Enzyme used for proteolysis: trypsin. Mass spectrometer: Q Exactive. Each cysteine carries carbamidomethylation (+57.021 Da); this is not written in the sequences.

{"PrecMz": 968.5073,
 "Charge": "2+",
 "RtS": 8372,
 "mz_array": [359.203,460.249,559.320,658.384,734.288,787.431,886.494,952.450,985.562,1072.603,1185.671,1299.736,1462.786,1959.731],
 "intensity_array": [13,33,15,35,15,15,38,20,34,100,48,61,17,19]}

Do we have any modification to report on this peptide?
Modifications to report: none.

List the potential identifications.
* LGTDSYNLSVVEVVTPSR, 99%

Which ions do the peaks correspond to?
y3 = 359.203, y4 = 460.249, y5 = 559.320, y6 = 658.384, b7-NH3 = 734.288, y7 = 787.431, y8 = 886.494, y9 = 985.562, y10 = 1072.603, y11 = 1185.671, y12 = 1299.736, y13 = 1462.786